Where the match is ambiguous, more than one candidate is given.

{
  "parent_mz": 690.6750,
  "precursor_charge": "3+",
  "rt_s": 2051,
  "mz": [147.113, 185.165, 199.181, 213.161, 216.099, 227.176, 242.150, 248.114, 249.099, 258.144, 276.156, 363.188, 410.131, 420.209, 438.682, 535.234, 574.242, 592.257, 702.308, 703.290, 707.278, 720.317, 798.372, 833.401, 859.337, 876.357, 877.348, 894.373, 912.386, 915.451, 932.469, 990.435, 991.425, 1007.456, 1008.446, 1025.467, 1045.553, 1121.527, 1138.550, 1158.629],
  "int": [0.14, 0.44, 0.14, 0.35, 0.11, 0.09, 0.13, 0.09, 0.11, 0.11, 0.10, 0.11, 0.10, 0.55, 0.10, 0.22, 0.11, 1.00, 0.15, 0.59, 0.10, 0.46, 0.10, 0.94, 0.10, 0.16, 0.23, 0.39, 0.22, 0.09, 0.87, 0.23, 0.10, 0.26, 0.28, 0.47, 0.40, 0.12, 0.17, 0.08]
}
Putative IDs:
- QHGGETNTSLIVLQGDGSEK [almost certain]
Formula: C85H140N26O34; Precursor error: +0.3 ppm; Explained intensity: 89%; Cleavages seen: 11 of 19; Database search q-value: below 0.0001; Residues the ladder does not order: Q1-S9
Ion assignments: {"y1": 147.113, "internal IV-CO": 185.165, "internal LI-CO": 199.181, "internal IV": 213.161, "internal TN": 216.099, "internal LI": 227.176, "internal LQ": 242.150, "b2-H2O": 248.114, "b2-NH3": 249.099, "y2-H2O": 258.144, "y2": 276.156, "y3": 363.188, "y4": 420.209, "y5": 535.234, "y6-H2O": 574.242, "y6": 592.257, "y7-H2O": 702.308, "y7-NH3": 703.290, "b7-NH3": 707.278, "y7": 720.317, "y8": 833.401, "b9-H2O": 894.373, "b9": 912.386, "y9-NH3": 915.451, "y9": 932.469, "b10-H2O": 1007.456, "b10-NH3": 1008.446, "b10": 1025.467, "y10": 1045.553, "b11-NH3": 1121.527, "b11": 1138.550, "y11": 1158.629}

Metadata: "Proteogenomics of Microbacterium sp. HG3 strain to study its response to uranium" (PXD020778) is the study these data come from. This one is from Microbacterium sp. The digestion used trypsin. The measurements were made on Q Exactive HF.